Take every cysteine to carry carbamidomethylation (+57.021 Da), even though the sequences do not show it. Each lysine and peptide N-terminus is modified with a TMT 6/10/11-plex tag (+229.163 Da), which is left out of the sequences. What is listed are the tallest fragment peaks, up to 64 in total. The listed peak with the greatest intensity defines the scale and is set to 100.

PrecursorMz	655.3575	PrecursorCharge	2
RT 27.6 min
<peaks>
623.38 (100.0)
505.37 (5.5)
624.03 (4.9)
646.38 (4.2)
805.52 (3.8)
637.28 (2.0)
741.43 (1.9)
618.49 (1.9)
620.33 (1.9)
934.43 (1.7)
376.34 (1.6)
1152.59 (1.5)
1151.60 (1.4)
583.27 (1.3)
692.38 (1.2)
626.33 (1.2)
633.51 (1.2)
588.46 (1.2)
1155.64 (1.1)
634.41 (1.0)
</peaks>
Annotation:
376.34 y(1)
505.37 y(2)
618.49 y(3)
646.38 parent-18^2
692.38 b(4)
805.52 b(5)
Top hit: EM(ox)GEIEK (about even) or EM(ox)ADLEK (less likely)
Another sequence also explains some of the peaks.
Neutral mass: 1308.700 Da

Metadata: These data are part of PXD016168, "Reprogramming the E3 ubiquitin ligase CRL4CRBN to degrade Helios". Sample: Homo sapiens. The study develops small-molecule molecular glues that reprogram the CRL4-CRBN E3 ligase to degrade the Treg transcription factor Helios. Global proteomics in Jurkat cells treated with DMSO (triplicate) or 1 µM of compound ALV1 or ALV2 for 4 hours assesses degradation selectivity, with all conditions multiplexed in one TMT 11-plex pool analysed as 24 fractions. Recorded for this sample: run type: fraction series; strain: Jurkat; material: cells; health: T-cell acute lymphoblastic leukemia cell line; time: 4 hours; tmt channels: vehicle (DMSO) x3, ALV1 1 µM, ALV2 1 µM; fraction: 22. Peptides were produced with trypsin as the protease. Recorded with CID fragmentation (instrument: Orbitrap Fusion Lumos). Fragment masses are of low resolution, good to about 0.5 m/z.